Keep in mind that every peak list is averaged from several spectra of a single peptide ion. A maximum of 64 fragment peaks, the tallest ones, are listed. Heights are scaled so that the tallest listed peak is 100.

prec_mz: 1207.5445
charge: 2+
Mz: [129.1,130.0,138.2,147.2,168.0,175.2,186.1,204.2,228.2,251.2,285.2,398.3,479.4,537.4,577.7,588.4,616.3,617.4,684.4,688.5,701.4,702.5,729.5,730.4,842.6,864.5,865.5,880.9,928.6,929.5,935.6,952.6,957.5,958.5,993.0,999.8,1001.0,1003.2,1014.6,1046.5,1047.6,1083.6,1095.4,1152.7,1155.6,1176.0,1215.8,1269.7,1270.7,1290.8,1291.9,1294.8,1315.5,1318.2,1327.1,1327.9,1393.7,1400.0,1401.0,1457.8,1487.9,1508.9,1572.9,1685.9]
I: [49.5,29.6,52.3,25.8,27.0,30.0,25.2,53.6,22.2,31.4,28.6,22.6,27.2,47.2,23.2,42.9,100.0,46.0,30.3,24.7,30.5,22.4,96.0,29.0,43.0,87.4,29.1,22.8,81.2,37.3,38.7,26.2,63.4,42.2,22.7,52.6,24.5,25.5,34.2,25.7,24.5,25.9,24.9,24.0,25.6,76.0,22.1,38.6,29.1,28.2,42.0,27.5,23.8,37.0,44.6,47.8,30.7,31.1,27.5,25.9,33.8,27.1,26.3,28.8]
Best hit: DSEFHLLDGSSVQAPFM(ox)SSTDK
Est. probability: 99%
Mods: oxidation on M17; Molecular formula: C103H156N26O39S; Monoisotopic mass: 2413.0744 Da; Matched intensity: 44%; Order not fixed by the main ion series: D1-F4, S10-Q13, P15-F16, S18-D21
Assignments:
- 616.3: b5
- 729.5: b6
- 928.6: y8
- 957.5: b8
- 999.8: y9
- 537.4: y5
- 617.4: b5 13C
- 842.6: b7
- 588.4: a5
- 958.5: b8 13C
- 1269.7: b12-H2O
- 929.5: y8 13C
- 1014.6: b9
- 684.4: y6
- 175.2: a2
- 1270.7: b12-H2O 13C
- 730.4: b6 13C
- 1685.9: y16
- 479.4: b4
- 1572.9: y15
- 1457.8: y14
- 1083.6: b10-H2O
- 147.2: y1
- 186.1: b2-NH3

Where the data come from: The sample was taken from Zea mays. Fragmentation: HCD. Fragment tolerance: 0.5 m/z.